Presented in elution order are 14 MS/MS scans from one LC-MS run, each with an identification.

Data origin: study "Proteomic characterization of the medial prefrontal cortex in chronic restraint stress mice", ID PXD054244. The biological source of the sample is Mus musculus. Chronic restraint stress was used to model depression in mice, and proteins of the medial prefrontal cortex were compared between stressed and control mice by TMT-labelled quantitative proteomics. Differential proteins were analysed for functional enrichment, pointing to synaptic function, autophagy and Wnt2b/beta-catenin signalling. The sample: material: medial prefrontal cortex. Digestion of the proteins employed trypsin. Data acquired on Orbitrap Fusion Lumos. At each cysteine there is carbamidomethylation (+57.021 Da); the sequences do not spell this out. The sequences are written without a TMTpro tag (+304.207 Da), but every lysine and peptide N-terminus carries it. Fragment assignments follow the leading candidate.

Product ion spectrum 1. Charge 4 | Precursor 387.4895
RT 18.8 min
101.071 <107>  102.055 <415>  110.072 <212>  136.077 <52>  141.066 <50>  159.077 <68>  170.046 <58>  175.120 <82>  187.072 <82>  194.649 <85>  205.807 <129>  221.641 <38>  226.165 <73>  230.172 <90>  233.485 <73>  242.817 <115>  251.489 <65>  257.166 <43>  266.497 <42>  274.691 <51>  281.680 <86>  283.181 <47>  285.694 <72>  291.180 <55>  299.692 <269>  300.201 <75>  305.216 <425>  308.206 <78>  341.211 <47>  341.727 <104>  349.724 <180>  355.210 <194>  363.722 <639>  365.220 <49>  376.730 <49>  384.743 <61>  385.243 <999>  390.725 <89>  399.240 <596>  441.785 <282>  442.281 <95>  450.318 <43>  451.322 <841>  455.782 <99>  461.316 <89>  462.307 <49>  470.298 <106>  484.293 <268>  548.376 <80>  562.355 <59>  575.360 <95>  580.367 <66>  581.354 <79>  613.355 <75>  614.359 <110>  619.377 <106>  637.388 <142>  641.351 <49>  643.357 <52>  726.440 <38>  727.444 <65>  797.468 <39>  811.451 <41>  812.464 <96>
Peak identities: 451.322 (y(1) +K), 226.165 (y(1)^2+), 580.367 (y(2) +E), 637.388 (y(3) +G), 461.316 (b(1) +R), 299.692 (b(2)^2+ +H), 726.440 (b(3) +Q), 363.722 (b(3)^2+), 242.817 (b(3)^3+), 797.468 (b(4) +A), 399.240 (b(4)^2+), 266.497 (b(4)^3+), 455.782 (b(5)^2+ +I), 484.293 (b(6)^2+ +G), 562.355 (y(2)-H2O), 281.680 (y(2)-H2O^2+), 619.377 (y(3)-H2O), 581.354 (b(2)-NH3), 291.180 (b(2)-NH3^2+), 355.210 (b(3)-NH3^2+), 390.725 (b(4)-NH3^2+), 159.077 (internal GE-CO), 187.072 (internal GE), 101.071 (immonium Q), 102.055 (immonium E), 110.072 (immonium H), 305.216 (whole tag)
Potential peptides:
1. RHQAIGEK, 99%
Formula: C55[13C]14H117N17[15N]4O18 | Share of listed intensity explained: 58% | Neutral mass: 1545.929 Da

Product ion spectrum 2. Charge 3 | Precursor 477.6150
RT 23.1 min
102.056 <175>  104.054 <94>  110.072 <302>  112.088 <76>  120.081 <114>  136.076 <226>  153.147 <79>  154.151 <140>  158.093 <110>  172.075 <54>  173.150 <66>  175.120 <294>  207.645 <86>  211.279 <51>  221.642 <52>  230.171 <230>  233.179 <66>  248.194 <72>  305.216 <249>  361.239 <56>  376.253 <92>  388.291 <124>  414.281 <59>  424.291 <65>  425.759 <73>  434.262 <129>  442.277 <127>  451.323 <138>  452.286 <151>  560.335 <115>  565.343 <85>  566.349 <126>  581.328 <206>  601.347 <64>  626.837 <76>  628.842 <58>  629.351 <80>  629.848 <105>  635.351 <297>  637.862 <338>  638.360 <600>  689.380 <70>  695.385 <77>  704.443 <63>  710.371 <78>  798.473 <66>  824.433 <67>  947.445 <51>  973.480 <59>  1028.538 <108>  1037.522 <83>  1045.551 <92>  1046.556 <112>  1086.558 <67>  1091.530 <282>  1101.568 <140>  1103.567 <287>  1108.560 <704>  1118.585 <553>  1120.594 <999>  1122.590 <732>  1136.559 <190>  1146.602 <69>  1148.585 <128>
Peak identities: 175.120 (y(1) +R), 361.239 (y(4)^2+ +GKG), 425.759 (y(5)^2+ +E), 452.286 (b(1) +F), 581.328 (b(2) +E), 710.371 (b(3) +E), 158.093 (y(1)-NH3), 704.443 (y(4)-NH3), 424.291 (a(1)), 102.056 (immonium E), 112.088 (immonium R-NH3), 120.081 (immonium F), 305.216 (whole tag)
Potential peptides:
1. FEEGKGR, 90%
Formula: C51[13C]14H105N13[15N]4O18 | Share of listed intensity explained: 16% | Neutral mass: 1429.823 Da

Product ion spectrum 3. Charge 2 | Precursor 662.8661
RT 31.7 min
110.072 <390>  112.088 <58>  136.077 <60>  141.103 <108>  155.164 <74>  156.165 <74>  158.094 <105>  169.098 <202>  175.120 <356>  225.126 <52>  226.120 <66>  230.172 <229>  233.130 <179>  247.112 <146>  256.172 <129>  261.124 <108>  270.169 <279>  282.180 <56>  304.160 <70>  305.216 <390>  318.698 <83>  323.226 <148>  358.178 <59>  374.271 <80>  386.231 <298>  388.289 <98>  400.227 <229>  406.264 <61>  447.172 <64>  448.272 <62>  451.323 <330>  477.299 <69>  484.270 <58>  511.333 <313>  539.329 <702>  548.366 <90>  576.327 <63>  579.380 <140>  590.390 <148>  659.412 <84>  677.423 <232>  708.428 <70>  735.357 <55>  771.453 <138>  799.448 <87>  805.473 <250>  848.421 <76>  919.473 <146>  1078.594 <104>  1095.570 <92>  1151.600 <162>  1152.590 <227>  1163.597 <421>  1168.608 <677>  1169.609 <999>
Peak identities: 175.120 (y(1) +R), 304.160 (y(2) +E), 735.357 (y(6)), 848.421 (y(7) +L), 919.473 (y(8) +A), 406.264 (b(1) +T), 477.299 (b(2) +A), 590.390 (b(3) +L), 677.423 (b(4) +S), 158.094 (y(1)-NH3), 447.172 (y(3)-NH3), 659.412 (b(4)-H2O), 112.088 (immonium R-NH3), 305.216 (whole tag)
Potential peptides:
1. TALSLACER, 90%
Formula: C49[13C]7H98N14[15N]2O18S | Share of listed intensity explained: 19% | Neutral mass: 1323.718 Da

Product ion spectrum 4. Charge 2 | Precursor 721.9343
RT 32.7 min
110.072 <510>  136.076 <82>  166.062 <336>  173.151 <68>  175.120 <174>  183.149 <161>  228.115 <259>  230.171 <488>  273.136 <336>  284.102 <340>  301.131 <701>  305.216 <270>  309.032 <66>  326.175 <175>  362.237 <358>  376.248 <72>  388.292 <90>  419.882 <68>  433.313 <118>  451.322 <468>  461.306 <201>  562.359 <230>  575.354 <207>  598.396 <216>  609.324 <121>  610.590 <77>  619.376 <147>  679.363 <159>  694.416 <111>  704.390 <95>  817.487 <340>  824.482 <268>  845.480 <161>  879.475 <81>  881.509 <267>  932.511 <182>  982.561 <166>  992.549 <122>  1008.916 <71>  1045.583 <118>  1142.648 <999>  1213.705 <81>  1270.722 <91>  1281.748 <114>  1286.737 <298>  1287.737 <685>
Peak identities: 451.322 (y(1) +K), 598.396 (y(2) +F), 824.482 (y(4) +PE), 881.509 (y(5) +G), 982.561 (y(6) +T), 362.237 (b(1) +G), 461.306 (b(2) +V), 562.359 (b(3) +T), 619.376 (b(4) +G), 845.480 (b(6) +PE), 992.549 (b(7) +F), 433.313 (a(2)), 305.216 (whole tag)
Potential peptides:
1. GVTGPEFK, 99%
Formula: C54[13C]14H109N11[15N]4O18 | Share of listed intensity explained: 28% | Neutral mass: 1441.854 Da

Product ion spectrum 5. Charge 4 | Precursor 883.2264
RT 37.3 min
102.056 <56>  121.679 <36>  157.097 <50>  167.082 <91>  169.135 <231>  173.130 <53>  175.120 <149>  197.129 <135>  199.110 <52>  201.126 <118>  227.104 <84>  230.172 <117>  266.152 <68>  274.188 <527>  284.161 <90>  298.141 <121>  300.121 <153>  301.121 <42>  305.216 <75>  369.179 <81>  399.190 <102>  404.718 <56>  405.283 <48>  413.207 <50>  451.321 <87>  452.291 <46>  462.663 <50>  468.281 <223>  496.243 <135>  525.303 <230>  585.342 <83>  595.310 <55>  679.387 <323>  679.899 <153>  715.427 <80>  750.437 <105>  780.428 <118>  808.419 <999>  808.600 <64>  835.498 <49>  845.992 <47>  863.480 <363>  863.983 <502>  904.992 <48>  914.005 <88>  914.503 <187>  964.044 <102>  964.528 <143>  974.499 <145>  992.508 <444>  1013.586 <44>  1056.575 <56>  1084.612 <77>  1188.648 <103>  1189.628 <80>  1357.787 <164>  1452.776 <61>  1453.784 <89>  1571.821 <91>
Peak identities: 175.120 (y(1) +R), 274.188 (y(2) +V), 585.342 (y(5) +PVD), 1357.787 (y(9)), 750.437 (y(11)^2+ +AA), 863.480 (y(13)^2+ +PE), 914.005 (y(14)^2+ +T), 468.281 (b(1) +Y), 525.303 (b(2) +G), 808.419 (b(5) +PGE), 992.508 (b(7) +PS), 904.992 (y(14)-H2O^2+), 974.499 (b(7)-H2O), 780.428 (a(5)), 169.135 (internal PV-CO), 173.130 (internal TV-CO), 197.129 (internal PV), 199.110 (internal TP), 201.126 (internal TV), 227.104 (internal EP), 266.152 (internal SPV-H2O), 284.161 (internal SPV), 298.141 (internal PEA), 369.179 (internal PEAA), 399.190 (internal TPEA), 413.207 (internal PVSE), 102.056 (immonium E), 305.216 (whole tag), 863.983 (y(13)^2+ 13C), 914.503 (y(14)^2+ 13C)
Potential peptides:
1. YGPGEPSPVSETVVTPEAAPEKNPVDVR, 90%
Formula: C144[13C]14H251N35[15N]4O51 | Share of listed intensity explained: 69% | Neutral mass: 3528.876 Da

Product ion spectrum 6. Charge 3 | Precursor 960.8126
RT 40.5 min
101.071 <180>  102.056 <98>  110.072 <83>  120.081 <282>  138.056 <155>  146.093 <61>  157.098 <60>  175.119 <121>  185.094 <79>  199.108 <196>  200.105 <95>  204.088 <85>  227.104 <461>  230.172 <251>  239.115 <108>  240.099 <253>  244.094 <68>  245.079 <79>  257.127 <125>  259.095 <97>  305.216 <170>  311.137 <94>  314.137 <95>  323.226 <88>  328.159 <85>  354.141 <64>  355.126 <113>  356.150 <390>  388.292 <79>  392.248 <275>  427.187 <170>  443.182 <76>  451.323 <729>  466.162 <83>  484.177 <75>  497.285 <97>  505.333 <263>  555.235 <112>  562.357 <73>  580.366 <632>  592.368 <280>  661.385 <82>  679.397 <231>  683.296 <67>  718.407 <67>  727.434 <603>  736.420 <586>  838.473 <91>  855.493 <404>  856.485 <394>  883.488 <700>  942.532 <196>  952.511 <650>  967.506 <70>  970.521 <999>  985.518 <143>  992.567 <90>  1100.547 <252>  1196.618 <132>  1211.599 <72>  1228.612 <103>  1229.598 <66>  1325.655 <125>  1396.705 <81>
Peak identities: 451.323 (y(1) +K), 580.366 (y(2) +E), 727.434 (y(3) +F), 856.485 (y(4) +E), 985.518 (y(5) +E), 1100.547 (y(6) +D), 1228.612 (y(7) +Q), 392.248 (b(1) +S), 505.333 (b(2) +L), 592.368 (b(3) +S), 679.397 (b(4) +S), 736.420 (b(5) +G), 883.488 (b(6) +F), 970.521 (b(7) +S), 1196.618 (b(9) +PE), 1325.655 (b(10) +E), 1396.705 (b(11) +A), 562.357 (y(2)-H2O), 838.473 (y(4)-H2O), 967.506 (y(5)-H2O), 661.385 (b(4)-H2O), 718.407 (b(5)-H2O), 952.511 (b(7)-H2O), 855.493 (a(6)), 942.532 (a(7)), 157.098 (internal SP-CO), 185.094 (internal SP), 199.108 (internal PE-CO), 200.105 (internal AQ), 227.104 (internal PE), 244.094 (internal QD), 245.079 (internal DE), 257.127 (internal QQ), 259.095 (internal EE), 314.137 (internal SPE), 356.150 (internal PEE), 427.187 (internal PEEA), 443.182 (internal SPEE), 101.071 (immonium Q), 102.056 (immonium E), 120.081 (immonium F), 305.216 (whole tag)
Potential peptides:
1. SLSSGFSPEEAQQQDEEFEK, 99%
Formula: C112[13C]14H192N26[15N]4O46 | Share of listed intensity explained: 83% | Neutral mass: 2879.416 Da

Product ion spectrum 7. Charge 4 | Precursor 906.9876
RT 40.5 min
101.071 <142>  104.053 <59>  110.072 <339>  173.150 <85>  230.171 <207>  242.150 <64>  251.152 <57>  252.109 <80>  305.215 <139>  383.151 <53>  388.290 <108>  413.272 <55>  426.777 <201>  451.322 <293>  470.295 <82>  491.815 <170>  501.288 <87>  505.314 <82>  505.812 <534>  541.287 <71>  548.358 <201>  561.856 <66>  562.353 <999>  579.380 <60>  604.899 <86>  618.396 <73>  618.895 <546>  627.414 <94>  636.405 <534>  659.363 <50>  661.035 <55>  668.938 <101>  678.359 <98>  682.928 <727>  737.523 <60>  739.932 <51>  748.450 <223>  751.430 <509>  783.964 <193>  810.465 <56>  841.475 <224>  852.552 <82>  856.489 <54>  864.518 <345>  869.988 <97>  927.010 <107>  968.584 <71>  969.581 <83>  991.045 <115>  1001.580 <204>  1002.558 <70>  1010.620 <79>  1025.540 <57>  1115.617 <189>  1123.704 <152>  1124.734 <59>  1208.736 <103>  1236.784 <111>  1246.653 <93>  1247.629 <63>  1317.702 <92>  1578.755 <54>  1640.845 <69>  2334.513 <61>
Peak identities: 451.322 (y(1) +K), 579.380 (y(2) +Q), 636.405 (y(3) +G), 737.523 (b(1) +K), 852.552 (b(2) +D), 426.777 (b(2)^2+), 470.295 (b(3)^2+ +S), 1010.620 (b(4) +A), 505.812 (b(4)^2+), 1123.704 (b(5) +L), 562.353 (b(5)^2+), 1236.784 (b(6) +I), 618.895 (b(6)^2+), 682.928 (b(7)^2+ +Q), 748.450 (b(8)^2+ +M), 783.964 (b(9)^2+ +A), 841.475 (b(10)^2+ +D), 869.988 (b(11)^2+ +G), 927.010 (b(12)^2+ +N), 991.045 (b(13)^2+ +Q), 618.396 (y(3)-H2O), 739.932 (b(8)-NH3^2+), 1025.540 (b(14)-H2O^2+), 242.150 (internal IQ), 251.152 (internal HL), 252.109 (internal NH), 383.151 (internal MNH), 101.071 (immonium Q), 104.053 (immonium M), 110.072 (immonium H), 305.215 (whole tag)
Potential peptides:
1. KDSALIQMADGNQSQLAMNHLNGQK, 90%
Formula: C135[13C]21H261N39[15N]6O48S2 | Share of listed intensity explained: 63% | Neutral mass: 3623.921 Da

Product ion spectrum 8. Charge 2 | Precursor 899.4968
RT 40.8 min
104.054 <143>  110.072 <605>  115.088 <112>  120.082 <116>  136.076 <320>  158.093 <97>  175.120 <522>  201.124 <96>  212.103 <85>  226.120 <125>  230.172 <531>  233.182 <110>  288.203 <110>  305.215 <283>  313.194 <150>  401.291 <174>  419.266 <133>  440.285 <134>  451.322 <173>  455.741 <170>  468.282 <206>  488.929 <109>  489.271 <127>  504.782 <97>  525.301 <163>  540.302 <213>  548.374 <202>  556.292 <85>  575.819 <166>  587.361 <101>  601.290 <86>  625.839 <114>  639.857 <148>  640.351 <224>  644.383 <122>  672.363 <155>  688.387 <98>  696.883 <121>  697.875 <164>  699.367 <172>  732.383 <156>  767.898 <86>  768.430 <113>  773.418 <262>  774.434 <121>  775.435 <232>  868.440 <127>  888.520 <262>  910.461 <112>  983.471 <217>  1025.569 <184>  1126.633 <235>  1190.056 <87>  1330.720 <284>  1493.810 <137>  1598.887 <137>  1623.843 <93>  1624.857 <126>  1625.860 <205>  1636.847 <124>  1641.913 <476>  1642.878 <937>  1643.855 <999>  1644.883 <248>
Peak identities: 175.120 (y(1) +R), 288.203 (y(2) +L), 401.291 (y(3) +L), 587.361 (y(5) +GE), 688.387 (y(6) +T), 775.435 (y(7) +S), 888.520 (y(8) +L), 1025.569 (y(9) +H), 1126.633 (y(10) +T), 1330.720 (y(12) +GF), 468.282 (b(1) +Y), 525.301 (b(2) +G), 672.363 (b(3) +F), 773.418 (b(4) +T), 910.461 (b(5) +H), 699.367 (b(10)^2+), 1623.843 (b(12) +LL), 158.093 (y(1)-NH3), 504.782 (y(9)-NH3^2+), 625.839 (b(9)-H2O^2+), 440.285 (a(1)), 644.383 (a(3)), 110.072 (immonium H), 120.082 (immonium F), 136.076 (immonium Y), 305.215 (whole tag), 1624.857 (b(12) 13C), 1625.860 (b(12) 13C2)
Potential peptides:
1. YGFTHLSTGELLR, 99%
Formula: C76[13C]7H129N19[15N]2O23 | Share of listed intensity explained: 43% | Neutral mass: 1796.979 Da

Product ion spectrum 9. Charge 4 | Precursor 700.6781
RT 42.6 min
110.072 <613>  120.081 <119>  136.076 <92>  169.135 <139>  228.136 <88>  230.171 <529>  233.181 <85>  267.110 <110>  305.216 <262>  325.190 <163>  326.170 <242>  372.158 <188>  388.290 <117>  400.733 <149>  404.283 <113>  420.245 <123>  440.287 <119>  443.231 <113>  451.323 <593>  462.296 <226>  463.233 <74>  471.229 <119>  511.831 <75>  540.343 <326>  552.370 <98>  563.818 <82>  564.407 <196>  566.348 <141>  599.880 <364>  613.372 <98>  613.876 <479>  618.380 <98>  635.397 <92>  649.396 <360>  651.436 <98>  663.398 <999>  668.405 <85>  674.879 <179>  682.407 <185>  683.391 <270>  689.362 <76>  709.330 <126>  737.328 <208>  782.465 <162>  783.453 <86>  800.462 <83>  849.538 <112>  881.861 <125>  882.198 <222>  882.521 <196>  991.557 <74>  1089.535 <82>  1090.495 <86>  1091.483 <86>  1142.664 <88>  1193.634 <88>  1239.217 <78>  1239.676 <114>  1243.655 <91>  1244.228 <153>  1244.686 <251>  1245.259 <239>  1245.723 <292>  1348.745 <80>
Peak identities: 451.323 (y(1) +K), 564.407 (y(2) +I), 849.538 (y(5) +GEV), 420.245 (b(1) +D), 1348.745 (b(6)), 674.879 (b(6)^2+), 120.081 (immonium F), 305.216 (whole tag)
Potential peptides:
1. DKFSFDLGKGEVIK, 90%
Formula: C105[13C]28H215N21[15N]8O34 | Share of listed intensity explained: 14% | Neutral mass: 2798.683 Da

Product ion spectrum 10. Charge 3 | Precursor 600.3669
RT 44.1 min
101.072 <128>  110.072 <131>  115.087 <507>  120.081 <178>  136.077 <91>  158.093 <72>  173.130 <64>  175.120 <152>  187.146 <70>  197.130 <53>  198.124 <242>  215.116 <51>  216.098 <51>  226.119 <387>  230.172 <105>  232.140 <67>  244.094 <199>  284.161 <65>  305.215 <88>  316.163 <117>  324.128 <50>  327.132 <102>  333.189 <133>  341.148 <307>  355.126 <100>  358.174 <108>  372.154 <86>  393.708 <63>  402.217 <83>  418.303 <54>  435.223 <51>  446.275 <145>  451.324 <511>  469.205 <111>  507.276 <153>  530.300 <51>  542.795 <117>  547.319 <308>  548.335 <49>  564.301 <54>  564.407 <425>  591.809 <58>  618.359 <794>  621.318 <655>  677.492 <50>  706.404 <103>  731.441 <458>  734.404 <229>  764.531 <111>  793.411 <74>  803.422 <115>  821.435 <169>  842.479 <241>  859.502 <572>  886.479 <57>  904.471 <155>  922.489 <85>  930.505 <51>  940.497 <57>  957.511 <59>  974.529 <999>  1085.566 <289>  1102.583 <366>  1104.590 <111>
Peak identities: 451.324 (y(1) +K), 564.407 (y(2) +L), 677.492 (y(3) +I), 764.531 (y(4) +S), 507.276 (b(2) +SD), 621.318 (b(3) +N), 734.404 (b(4) +I), 821.435 (b(5) +S), 922.489 (b(6) +T), 803.422 (b(5)-H2O), 904.471 (b(6)-H2O), 1104.590 (b(8)-H2O), 305.215 (whole tag)
Potential peptides:
1. SDNISTISILK, 99%
Formula: C67[13C]14H141N15[15N]4O25 | Share of listed intensity explained: 24% | Neutral mass: 1798.079 Da

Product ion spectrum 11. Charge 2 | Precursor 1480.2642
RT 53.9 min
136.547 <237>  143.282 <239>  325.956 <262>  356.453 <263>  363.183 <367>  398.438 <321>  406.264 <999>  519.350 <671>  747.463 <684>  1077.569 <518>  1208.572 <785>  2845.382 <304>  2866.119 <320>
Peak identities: 363.183 (y(3) +GMR), 1208.572 (y(10)), 406.264 (b(1) +T), 519.350 (b(2) +I), 747.463 (b(4) +ID), 1077.569 (b(7) +NTD)
Potential peptides:
1. TIIDNTDLGYEVLPINTQYEGMR, 90%
Formula: C124[13C]7H208N30[15N]2O43S | Share of listed intensity explained: 67% | Neutral mass: 2958.514 Da

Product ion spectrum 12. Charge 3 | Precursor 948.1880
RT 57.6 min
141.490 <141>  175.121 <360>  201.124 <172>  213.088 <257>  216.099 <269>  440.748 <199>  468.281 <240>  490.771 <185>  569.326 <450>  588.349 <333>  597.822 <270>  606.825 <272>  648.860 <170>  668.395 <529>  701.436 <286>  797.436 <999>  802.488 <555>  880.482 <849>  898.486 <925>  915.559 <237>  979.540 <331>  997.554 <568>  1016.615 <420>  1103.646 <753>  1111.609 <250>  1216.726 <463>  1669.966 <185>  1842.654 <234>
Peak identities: 175.121 (y(1) +R), 588.349 (y(5)), 701.436 (y(6) +I), 802.488 (y(7) +T), 915.559 (y(8) +L), 1016.615 (y(9) +T), 1103.646 (y(10) +S), 1216.726 (y(11) +I), 468.281 (b(1) +Y), 569.326 (b(2) +T), 668.395 (b(3) +V), 797.436 (b(4) +E), 898.486 (b(5) +T), 997.554 (b(6) +V), 1111.609 (b(7) +N), 880.482 (b(5)-H2O), 979.540 (b(6)-H2O), 201.124 (internal TV), 216.099 (internal NT)
Potential peptides:
1. YTVETVNTEEGVISTLTISNIVR, 99%
Formula: C118[13C]7H209N29[15N]2O43 | Share of listed intensity explained: 82% | Neutral mass: 2841.542 Da

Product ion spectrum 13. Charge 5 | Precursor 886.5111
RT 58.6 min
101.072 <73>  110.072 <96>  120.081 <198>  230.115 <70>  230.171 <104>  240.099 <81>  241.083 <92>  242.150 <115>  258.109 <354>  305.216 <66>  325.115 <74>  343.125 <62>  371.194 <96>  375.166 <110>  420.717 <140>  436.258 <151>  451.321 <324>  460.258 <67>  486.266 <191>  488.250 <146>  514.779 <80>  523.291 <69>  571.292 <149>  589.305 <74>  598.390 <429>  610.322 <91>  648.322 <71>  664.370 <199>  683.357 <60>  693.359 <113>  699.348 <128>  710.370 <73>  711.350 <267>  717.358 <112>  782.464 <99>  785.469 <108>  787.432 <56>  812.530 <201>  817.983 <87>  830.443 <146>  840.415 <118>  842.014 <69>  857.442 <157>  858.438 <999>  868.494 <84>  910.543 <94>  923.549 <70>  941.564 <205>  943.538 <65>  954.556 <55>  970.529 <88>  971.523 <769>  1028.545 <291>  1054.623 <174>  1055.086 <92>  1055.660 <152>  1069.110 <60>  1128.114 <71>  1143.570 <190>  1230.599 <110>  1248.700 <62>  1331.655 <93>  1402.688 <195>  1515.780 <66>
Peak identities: 451.321 (y(1) +K), 785.469 (y(8)^2+), 842.014 (y(9)^2+ +L), 910.543 (y(10)^2+ +H), 436.258 (b(1) +M), 664.370 (b(3) +ID), 782.464 (b(9)^2+), 817.983 (b(10)^2+ +A), 868.494 (b(11)^2+ +T), 954.556 (b(13)^2+ +AT), 1128.114 (b(16)^2+ +AEF), 1248.700 (b(18)^2+ +LQ), 101.072 (immonium Q), 110.072 (immonium H), 120.081 (immonium F), 305.216 (whole tag)
Potential peptides:
1. MIDPVKEAAATATAEFLQLHLESVEELKK, 90%
Formula: C175[13C]28H335N39[15N]8O58S | Share of listed intensity explained: 19% | Neutral mass: 4427.519 Da

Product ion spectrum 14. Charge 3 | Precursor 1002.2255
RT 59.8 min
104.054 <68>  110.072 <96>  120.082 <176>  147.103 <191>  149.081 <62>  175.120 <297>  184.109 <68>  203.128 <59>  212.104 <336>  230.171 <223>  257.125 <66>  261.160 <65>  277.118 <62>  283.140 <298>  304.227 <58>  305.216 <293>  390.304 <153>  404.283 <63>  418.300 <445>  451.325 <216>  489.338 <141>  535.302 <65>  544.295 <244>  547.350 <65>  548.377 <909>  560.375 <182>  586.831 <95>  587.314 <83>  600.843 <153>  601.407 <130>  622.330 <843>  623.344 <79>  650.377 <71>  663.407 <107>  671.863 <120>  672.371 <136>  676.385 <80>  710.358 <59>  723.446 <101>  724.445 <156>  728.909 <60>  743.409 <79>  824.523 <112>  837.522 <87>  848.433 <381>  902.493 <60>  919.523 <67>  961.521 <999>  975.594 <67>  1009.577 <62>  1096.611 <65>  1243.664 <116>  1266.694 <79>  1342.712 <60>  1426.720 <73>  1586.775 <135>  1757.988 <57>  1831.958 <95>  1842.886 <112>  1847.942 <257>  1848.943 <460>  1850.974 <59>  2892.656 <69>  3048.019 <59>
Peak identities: 451.325 (y(1) +K), 548.377 (y(2) +P), 663.407 (y(3) +D), 919.523 (y(5) +QQ), 418.300 (b(1) +L), 547.350 (b(2) +E), 676.385 (b(3) +E), 848.433 (b(5) +GD), 961.521 (b(6) +L), 1243.664 (b(9) +PNA), 1342.712 (b(10) +V), 902.493 (y(5)-NH3), 390.304 (a(1)), 283.140 (internal PNA), 120.082 (immonium F), 305.216 (whole tag)
Potential peptides:
1. LEEGDLPNAVLLFEAAVQQDPK, 99%
Formula: C123[13C]14H220N28[15N]4O42 | Share of listed intensity explained: 41% | Neutral mass: 3003.655 Da